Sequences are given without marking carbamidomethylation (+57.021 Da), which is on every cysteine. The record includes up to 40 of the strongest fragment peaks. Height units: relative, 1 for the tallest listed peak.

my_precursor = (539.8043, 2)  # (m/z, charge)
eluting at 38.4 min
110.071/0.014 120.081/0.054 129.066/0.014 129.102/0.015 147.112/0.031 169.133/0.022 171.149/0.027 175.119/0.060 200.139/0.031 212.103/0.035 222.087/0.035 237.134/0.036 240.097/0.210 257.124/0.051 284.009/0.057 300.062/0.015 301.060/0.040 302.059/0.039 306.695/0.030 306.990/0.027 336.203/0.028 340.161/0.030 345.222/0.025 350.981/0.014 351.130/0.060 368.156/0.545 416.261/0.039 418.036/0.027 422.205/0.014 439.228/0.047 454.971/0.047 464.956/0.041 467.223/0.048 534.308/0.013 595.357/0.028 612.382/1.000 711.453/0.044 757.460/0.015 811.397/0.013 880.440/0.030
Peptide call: (-17.03)-QQQVPVAGIR
Confidence: confident, 98%
Also possible: none
Theoretical neutral mass: 1077.5931 Da
Precursor mass error: +0.9 ppm
Protein's organism: Homo sapiens
Observed mass: 1077.594 Da
Residues whose order the peaks leave open: Q1-Q2, P5-V6, G8-I9
Marked peaks: 175.12 [y1+], 345.22 [y3+], 416.26 [y4+], 612.38 [y6+], 306.70 [y6++], 711.45 [y7+], 240.10 [b2+], 368.16 [b3+], 467.22 [b4+], 595.36 [y6-NH3+], 222.09 [b2-H2O+], 351.13 [b3-NH3+], 212.10 [a2+], 340.16 [a3+], 439.23 [a4+], 129.07 [int AG], 257.12 [int QQ]

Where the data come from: The specimen is from Homo sapiens. enzyme=trypsin. Acquired with HCD fragmentation.